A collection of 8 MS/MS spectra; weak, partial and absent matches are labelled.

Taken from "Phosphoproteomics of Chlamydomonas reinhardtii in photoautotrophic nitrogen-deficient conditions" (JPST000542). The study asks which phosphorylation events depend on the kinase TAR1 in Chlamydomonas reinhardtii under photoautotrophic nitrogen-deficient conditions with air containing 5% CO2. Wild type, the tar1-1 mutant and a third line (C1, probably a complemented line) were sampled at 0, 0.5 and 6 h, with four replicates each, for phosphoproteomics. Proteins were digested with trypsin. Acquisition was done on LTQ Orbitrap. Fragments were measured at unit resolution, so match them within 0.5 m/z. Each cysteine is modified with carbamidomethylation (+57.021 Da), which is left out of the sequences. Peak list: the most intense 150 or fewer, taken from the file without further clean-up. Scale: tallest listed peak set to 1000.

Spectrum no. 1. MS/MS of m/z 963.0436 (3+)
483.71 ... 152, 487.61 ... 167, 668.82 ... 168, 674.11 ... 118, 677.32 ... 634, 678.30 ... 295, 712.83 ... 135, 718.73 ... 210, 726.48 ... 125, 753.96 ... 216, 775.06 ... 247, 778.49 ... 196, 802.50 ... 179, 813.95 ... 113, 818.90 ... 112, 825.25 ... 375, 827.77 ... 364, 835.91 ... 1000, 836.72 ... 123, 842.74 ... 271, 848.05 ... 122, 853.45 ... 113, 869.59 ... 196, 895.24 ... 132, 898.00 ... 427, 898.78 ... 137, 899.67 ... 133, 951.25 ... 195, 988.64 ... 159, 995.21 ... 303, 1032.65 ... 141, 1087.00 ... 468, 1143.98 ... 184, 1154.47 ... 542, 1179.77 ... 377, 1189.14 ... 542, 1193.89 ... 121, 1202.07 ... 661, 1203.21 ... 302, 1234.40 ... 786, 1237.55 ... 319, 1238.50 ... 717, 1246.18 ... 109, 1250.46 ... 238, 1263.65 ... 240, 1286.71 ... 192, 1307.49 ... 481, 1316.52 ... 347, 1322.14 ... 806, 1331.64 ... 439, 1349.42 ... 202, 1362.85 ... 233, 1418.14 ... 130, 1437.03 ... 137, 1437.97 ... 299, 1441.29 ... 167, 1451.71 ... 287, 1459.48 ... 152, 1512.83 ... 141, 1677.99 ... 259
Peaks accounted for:
y_8 802.50
y_12 1234.40
y_13 1349.42
y_14²⁺ 718.73
y_16²⁺ 848.05
y_18²⁺ 988.64
y_21²⁺ 1154.47
b_12²⁺ 726.48
b_14²⁺ 827.77
b_19²⁺ 1087.00
b_21²⁺ 1202.07
b_22²⁺ 1237.55
b_12-H3PO4²⁺ 677.32
b_15-H3PO4²⁺ 835.91
b_14-H3PO4²⁺ or b_7-H2O 778.49
b_22³⁺ or b_23-H3PO4³⁺ 825.25
Interpretation: KKPEPESDS[Phospho]DEESDDSDDSDDAPAVK
Match confidence: tentative
Alternative assignments: KKPEPES[Phospho]DSDEESDDSDDSDDAPAVK, doubtful; KKPEPESDSDEES[Phospho]DDSDDSDDAPAVK, doubtful
Localization is not certain.

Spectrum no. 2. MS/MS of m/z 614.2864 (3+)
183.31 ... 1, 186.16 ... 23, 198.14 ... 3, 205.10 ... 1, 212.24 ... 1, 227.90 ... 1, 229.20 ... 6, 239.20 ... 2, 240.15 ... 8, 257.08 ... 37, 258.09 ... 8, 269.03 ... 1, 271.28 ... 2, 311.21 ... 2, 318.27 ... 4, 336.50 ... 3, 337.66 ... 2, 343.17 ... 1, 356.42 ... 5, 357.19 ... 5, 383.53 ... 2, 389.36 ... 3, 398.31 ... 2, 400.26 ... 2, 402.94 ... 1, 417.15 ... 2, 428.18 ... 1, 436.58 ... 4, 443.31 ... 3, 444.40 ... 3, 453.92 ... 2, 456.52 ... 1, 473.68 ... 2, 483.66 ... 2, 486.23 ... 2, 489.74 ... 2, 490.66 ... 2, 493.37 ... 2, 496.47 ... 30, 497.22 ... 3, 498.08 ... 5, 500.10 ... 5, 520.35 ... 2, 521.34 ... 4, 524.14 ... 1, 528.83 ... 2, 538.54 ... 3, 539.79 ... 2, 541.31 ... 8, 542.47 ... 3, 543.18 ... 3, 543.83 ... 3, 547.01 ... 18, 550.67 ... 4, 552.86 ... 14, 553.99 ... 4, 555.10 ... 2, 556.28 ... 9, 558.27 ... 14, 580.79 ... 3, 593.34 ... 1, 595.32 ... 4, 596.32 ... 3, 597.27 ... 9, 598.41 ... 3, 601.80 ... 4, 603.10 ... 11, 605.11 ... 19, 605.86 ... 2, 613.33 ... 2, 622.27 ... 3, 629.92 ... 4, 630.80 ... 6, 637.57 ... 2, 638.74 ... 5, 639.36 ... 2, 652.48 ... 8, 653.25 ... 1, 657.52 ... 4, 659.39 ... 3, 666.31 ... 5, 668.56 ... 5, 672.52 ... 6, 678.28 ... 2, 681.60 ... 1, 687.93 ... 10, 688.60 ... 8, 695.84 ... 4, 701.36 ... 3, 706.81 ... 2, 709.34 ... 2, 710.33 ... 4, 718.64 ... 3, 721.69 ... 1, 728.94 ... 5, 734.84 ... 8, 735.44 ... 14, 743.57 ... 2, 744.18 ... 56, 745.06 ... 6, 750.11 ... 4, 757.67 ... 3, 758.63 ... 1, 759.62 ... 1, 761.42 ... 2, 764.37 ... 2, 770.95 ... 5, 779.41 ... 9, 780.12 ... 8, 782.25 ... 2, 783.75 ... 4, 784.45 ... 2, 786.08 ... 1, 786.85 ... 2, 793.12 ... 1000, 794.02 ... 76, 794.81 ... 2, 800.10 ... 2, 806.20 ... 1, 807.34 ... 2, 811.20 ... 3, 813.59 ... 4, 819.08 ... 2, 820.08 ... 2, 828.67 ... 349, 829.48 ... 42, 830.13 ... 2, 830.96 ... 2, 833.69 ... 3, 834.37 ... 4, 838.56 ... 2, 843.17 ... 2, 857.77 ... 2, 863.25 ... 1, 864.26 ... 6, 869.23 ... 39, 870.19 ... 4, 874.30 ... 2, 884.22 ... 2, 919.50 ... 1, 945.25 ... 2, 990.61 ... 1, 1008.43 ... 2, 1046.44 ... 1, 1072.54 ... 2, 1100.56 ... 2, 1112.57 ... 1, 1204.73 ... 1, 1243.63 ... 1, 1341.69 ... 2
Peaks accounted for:
y_14²⁺ 793.12
y_15²⁺ 828.67
b_2 186.16
b_3 257.08
Interpretation: NAAPIAGMHFYGSS[Phospho]LPK
Match confidence: tentative
Alternative assignments: NAAPIAGMHFYGS[Phospho]SLPK, doubtful; NAAPIAGMHFY[Phospho]GSSLPK, doubtful
Localization is not certain.

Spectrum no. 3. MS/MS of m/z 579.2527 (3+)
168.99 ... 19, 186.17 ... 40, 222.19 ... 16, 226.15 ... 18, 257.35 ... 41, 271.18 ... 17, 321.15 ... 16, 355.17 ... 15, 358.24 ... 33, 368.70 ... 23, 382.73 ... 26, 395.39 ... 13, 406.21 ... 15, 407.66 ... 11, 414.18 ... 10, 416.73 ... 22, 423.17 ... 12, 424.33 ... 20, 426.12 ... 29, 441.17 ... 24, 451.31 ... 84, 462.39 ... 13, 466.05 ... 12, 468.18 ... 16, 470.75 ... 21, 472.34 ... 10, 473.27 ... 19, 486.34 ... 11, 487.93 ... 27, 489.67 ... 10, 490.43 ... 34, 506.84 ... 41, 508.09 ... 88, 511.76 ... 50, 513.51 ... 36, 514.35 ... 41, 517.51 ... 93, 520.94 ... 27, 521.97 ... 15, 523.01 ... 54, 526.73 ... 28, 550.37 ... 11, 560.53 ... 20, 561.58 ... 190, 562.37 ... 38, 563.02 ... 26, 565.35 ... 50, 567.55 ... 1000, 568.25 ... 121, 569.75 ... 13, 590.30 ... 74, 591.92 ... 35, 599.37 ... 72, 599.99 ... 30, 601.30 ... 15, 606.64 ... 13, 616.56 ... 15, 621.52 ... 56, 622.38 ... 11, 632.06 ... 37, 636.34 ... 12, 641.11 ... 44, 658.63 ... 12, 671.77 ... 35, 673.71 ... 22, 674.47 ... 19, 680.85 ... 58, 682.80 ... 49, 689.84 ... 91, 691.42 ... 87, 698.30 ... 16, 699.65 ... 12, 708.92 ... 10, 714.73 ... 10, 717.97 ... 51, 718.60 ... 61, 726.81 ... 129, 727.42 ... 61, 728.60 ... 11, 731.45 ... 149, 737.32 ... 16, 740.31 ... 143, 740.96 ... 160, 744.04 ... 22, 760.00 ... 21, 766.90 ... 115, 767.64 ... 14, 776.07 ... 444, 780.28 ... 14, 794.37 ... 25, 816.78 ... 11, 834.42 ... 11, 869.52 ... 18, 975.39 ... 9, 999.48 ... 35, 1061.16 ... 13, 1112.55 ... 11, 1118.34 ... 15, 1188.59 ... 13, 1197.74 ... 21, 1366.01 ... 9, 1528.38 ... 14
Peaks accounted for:
y_9 999.48
y_11 1197.74
y_12²⁺ 689.84
y_13²⁺ 740.31
y_14²⁺ 776.07
y_14³⁺ 517.51
b_2 186.17
b_4 358.24
y_4-H3PO4 424.33
y_9-H3PO4²⁺ 451.31
y_11-H2O²⁺ 590.30
y_12-H3PO4²⁺ 641.11
y_12-H2O²⁺ 680.85
y_13-H3PO4²⁺ 691.42
y_13-H2O²⁺ 731.45
y_14-H3PO4²⁺ 726.81
y_14-H2O²⁺ 766.90
b_5-H3PO4 441.17
b_8-H3PO4²⁺ 368.70
Interpretation: GQATT[Phospho]PTPSVHGPT[Phospho]PK
Match confidence: leaning
Alternative assignments: GQATT[Phospho]PTPS[Phospho]VHGPTPK, doubtful
Localization is not certain.

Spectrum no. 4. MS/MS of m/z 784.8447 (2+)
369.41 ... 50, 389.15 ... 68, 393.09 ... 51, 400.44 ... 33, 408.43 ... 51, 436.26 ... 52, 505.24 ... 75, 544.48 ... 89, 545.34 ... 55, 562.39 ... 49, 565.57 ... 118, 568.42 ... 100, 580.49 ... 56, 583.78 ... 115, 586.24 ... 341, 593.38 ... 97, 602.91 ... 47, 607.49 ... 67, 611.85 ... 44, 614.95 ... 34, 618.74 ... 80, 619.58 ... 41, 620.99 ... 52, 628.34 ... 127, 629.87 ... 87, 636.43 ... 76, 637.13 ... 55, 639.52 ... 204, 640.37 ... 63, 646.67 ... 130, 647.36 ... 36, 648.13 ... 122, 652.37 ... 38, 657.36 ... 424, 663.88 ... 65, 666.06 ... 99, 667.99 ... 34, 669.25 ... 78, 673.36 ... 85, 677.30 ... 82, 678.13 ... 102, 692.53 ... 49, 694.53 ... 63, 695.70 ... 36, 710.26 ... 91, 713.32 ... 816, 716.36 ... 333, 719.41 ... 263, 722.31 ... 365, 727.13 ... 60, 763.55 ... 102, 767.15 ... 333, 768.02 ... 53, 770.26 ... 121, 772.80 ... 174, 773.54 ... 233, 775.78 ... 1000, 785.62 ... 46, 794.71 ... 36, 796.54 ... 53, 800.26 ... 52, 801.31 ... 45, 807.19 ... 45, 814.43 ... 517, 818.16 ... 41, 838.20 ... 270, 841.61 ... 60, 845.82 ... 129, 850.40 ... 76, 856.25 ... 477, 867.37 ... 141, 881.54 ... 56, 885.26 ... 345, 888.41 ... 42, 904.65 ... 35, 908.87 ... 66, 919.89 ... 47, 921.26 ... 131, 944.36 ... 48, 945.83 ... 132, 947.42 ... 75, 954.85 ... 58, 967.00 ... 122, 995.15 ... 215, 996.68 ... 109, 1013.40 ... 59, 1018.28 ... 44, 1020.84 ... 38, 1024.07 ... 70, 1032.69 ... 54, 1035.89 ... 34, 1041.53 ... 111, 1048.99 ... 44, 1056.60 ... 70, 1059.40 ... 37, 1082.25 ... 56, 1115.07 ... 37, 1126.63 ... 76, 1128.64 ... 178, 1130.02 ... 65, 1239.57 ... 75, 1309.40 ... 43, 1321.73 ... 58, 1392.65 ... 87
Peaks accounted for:
y_8 713.32
y_9 814.43
y_10 885.26
y_12 1041.53
y_13 1128.64
b_9 856.25
b_14 1321.73
b_15 1392.65
y_10-H2O 867.37
b_7-H3PO4 586.24
b_7-H2O 666.06
b_8-H3PO4 657.36
b_9-H2O 838.20
precursor-H2O²⁺ 775.78
Interpretation: S[Phospho]TATSGVATPAPEAASA
Match confidence: doubtful
Alternative assignments: ST[Phospho]ATSGVATPAPEAASA, doubtful; STAT[Phospho]SGVATPAPEAASA, doubtful; STATS[Phospho]GVATPAPEAASA, doubtful
Localization is not certain.

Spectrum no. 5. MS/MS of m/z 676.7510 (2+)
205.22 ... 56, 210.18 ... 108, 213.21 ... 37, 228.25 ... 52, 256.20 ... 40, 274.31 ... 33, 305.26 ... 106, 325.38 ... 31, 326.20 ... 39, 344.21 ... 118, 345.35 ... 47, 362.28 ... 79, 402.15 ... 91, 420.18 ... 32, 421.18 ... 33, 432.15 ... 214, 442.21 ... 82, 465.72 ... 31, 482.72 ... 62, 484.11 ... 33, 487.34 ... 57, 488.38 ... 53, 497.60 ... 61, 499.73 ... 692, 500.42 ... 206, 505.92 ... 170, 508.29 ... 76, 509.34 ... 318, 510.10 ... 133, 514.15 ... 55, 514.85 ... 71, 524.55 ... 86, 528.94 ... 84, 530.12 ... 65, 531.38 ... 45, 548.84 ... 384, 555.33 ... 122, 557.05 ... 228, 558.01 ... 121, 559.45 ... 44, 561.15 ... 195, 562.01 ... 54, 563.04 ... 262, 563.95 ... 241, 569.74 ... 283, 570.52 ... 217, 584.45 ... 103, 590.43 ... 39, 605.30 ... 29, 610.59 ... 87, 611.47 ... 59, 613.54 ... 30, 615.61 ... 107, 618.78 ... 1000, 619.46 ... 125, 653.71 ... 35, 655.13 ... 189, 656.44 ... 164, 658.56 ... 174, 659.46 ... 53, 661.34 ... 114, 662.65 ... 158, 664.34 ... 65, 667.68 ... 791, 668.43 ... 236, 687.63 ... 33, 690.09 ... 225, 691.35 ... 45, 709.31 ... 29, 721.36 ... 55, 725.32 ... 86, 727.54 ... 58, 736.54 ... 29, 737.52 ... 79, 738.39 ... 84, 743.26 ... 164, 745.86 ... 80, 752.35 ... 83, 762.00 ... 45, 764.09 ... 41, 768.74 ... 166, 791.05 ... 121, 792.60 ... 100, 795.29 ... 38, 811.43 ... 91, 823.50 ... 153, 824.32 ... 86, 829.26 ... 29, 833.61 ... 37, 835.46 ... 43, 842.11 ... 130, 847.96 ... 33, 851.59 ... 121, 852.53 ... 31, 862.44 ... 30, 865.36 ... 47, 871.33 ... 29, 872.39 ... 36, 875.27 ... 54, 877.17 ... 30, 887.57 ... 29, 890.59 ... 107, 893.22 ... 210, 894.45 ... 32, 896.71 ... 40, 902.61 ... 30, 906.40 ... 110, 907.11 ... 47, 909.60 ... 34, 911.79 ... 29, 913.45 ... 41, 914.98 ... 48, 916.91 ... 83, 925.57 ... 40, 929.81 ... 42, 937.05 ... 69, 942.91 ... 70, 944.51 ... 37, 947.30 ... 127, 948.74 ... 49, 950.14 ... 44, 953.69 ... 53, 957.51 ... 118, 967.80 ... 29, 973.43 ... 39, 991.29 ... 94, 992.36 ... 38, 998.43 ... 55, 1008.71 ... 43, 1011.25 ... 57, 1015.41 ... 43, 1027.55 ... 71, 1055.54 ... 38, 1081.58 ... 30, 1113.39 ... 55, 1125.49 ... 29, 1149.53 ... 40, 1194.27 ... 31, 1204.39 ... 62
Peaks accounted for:
y_3 305.26
y_4 362.28
y_5 509.34
y_6 656.44
y_7 823.50
y_9 1027.55
b_3 326.20
b_8 991.29
b_10 1149.53
y_4-H2O 344.21
y_7-H3PO4 725.32
y_10-H3PO4²⁺ 548.84
b_3-H3PO4 228.25
b_5-H3PO4 432.15
b_8-H2O 973.43
precursor-H2O²⁺ 667.68
y_7 13C 824.32
b_8 13C 992.36
Interpretation: TGS[Phospho]GFS[Phospho]FFGTGK
Match confidence: tentative
Alternative assignments: T[Phospho]GSGFS[Phospho]FFGTGK, tentative
Localization is not certain.

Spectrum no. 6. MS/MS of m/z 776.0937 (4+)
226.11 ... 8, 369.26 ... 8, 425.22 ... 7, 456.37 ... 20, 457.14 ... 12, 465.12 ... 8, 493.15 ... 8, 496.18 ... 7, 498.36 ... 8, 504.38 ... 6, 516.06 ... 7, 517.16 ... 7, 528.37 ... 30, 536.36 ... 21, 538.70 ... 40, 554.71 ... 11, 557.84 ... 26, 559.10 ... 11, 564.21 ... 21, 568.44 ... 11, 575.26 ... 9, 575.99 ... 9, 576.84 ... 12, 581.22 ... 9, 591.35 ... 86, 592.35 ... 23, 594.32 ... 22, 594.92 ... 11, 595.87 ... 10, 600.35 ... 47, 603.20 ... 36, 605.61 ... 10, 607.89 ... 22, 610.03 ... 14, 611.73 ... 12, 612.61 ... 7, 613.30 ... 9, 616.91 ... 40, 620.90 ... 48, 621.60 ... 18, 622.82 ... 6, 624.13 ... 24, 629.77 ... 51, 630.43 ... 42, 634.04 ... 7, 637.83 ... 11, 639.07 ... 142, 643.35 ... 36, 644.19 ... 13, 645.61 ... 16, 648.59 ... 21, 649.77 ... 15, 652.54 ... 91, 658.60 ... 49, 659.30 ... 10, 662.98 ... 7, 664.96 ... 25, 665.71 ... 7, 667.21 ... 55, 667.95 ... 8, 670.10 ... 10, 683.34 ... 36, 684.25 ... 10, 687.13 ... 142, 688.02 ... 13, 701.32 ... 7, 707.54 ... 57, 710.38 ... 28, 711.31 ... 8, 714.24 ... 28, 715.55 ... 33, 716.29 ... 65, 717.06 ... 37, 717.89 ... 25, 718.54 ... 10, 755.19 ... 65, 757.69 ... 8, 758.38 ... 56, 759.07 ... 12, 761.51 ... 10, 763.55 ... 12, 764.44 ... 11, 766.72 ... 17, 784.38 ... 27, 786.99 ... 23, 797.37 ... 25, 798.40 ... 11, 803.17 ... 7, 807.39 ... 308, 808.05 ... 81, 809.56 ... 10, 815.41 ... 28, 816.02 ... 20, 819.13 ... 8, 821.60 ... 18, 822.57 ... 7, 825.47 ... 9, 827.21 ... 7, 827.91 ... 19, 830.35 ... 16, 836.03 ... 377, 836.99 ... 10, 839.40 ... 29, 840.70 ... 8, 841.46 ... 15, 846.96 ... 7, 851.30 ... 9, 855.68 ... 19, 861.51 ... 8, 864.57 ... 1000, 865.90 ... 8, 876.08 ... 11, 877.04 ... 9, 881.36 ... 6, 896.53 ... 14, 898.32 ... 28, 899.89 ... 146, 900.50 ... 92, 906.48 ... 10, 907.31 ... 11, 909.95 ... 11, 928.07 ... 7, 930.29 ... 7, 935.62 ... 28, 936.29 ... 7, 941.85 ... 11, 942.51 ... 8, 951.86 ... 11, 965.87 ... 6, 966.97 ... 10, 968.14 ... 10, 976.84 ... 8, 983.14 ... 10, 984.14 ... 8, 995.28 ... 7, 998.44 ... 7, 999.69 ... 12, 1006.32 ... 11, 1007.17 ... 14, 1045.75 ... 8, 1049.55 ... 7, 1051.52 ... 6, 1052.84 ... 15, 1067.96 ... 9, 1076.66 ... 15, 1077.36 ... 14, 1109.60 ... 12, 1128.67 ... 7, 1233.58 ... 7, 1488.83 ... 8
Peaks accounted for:
y_12²⁺ 687.13
y_15²⁺ 807.39
y_15³⁺ 538.70
y_16²⁺ 836.03
y_17²⁺ 864.57
y_18²⁺ 899.89
y_19³⁺ 624.13
y_24³⁺ 755.19
b_7 839.40
b_12²⁺ 616.91
b_13²⁺ 652.54
b_15²⁺ 716.29
y_11-H3PO4²⁺ 564.21
y_15-H3PO4²⁺ 758.38
y_16-H3PO4²⁺ 786.99
y_17-H3PO4²⁺ 815.41
y_19-H3PO4³⁺ 591.35
b_13-H3PO4²⁺ 603.20
b_14-H3PO4²⁺ 639.07
b_15-H3PO4²⁺ 667.21
b_17-H2O²⁺ 784.38
Interpretation: FTPTS[Phospho]PKPPAGAAAGGPSGFGAVHPYGSS[Phospho]DR
Match confidence: doubtful
Alternative assignments: FT[Phospho]PTSPKPPAGAAAGGPSGFGAVHPYGSS[Phospho]DR, doubtful; FTPTS[Phospho]PKPPAGAAAGGPSGFGAVHPYGS[Phospho]SDR, doubtful; FT[Phospho]PTSPKPPAGAAAGGPSGFGAVHPYGS[Phospho]SDR, doubtful
Localization is not certain.

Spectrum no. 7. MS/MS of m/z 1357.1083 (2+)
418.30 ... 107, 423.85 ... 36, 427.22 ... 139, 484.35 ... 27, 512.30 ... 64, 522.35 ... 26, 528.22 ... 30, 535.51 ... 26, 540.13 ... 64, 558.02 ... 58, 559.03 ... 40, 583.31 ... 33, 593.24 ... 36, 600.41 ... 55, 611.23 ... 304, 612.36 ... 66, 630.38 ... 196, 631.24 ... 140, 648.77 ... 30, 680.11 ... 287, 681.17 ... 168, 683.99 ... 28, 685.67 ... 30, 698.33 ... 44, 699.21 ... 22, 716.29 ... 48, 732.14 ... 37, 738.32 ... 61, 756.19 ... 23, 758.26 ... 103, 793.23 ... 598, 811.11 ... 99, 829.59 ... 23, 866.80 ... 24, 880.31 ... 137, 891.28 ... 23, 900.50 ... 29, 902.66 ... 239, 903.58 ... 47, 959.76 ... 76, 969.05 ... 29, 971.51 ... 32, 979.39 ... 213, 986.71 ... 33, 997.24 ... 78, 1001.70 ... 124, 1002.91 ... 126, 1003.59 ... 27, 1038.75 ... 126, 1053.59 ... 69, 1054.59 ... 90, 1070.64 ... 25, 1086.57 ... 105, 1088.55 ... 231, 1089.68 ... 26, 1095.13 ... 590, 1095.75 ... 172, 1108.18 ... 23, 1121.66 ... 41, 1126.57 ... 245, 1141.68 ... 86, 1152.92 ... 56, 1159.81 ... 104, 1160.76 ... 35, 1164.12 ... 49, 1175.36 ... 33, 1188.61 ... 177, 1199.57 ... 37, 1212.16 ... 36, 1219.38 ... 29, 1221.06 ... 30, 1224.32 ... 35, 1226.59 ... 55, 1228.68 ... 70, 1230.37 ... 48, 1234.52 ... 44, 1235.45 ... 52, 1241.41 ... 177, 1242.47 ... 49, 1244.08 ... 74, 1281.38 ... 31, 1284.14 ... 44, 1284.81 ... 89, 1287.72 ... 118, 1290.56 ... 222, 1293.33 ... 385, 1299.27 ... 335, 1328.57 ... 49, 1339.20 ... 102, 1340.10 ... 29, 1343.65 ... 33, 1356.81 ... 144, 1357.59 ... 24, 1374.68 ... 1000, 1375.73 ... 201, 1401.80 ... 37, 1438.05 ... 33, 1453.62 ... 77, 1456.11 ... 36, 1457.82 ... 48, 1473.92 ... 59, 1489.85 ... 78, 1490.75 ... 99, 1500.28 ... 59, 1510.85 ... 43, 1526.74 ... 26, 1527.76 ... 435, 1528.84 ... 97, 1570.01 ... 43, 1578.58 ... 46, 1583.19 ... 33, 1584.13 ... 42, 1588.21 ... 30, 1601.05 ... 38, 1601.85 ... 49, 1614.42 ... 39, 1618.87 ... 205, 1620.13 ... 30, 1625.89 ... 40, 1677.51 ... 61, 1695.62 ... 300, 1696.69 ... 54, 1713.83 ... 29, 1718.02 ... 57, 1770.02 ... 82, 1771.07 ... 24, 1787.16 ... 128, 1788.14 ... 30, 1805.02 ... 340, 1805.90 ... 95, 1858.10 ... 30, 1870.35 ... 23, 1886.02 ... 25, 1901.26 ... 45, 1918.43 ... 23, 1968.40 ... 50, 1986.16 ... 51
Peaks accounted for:
y_4 418.30
y_6 630.38
y_7 758.26
y_9 902.66
y_10 1001.70
y_11 1088.55
y_12 1159.81
y_13 1287.72
y_14 1374.68
y_15 1489.85
y_16 1618.87
y_17 1718.02
y_18 1805.02
y_21²⁺ 1038.75
y_22²⁺ 1095.13
b_15 1625.89
y_11-H2O 1070.64
y_12-H2O 1141.68
y_16-NH3 1601.85
b_4-H3PO4 427.22
b_5-H3PO4 540.13
b_6-H3PO4 611.23
b_7-H3PO4 698.33
b_8-H2O 891.28
b_11-H3PO4 1126.57
b_12-H3PO4 1241.41
b_13-H3PO4 1328.57
b_15-H3PO4 1527.76
b_16-NH3 1695.62
b_17-H3PO4 1713.83
b_19-H3PO4 1858.10
b_20-H3PO4 1986.16
b_7-H3PO4 13C 699.21
y_9 13C 903.58
y_11 13C 1089.68
y_12 13C 1160.76
b_12-H3PO4 13C 1242.47
y_14 13C 1375.73
b_15-H3PO4 13C 1528.84
b_16-NH3 13C 1696.69
y_18 13C 1805.90
Interpretation: [Acetyl]-S[Phospho]EADLASLSVEDSQASVGSKPDAEAK
Match confidence: confident
Alternative assignments: none
Chemical formula: C108H178N29O50P | Error: +0.2 ppm | Share of listed intensity explained: 48% | Residues whose order the peaks leave open: S1-D4, A6-L8, G18-S19, P21-D22, A23-K26

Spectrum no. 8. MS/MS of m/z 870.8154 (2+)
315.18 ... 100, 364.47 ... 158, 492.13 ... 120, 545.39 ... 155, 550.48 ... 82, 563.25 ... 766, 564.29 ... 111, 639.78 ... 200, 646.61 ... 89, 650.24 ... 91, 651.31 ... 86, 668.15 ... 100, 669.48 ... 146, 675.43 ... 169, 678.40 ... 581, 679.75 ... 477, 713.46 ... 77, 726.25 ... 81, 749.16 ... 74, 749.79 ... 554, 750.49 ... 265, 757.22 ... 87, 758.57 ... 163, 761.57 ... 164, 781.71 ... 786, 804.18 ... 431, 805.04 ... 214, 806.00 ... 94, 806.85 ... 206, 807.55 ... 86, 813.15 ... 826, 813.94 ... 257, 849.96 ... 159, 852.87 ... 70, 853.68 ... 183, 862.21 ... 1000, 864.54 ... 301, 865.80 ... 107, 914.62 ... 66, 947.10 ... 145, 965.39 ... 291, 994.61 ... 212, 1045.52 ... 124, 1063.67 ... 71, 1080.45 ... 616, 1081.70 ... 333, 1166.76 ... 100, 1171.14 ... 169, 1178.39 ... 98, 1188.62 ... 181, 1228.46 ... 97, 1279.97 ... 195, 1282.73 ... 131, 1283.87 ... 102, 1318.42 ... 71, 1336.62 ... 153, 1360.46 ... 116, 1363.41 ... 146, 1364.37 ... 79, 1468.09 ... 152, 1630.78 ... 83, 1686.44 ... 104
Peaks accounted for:
y_4 492.13
y_6 678.40
y_7 807.55
y_8 864.54
y_10 1080.45
b_11 1178.39
y_12-H3PO4²⁺ 639.78
y_12-H2O²⁺ 679.75
y_14-H3PO4²⁺ 749.79
b_7-H3PO4 650.24
b_10-H3PO4 965.39
b_13-H2O 1360.46
y_5 or b_6-H3PO4 563.25
precursor-H2O²⁺ 862.21
Interpretation: SGYGS[Phospho]ESEGEDAETSR
Match confidence: leaning
Alternative assignments: SGYGSES[Phospho]EGEDAETSR, doubtful; S[Phospho]GYGSESEGEDAETSR, doubtful
Localization is not certain.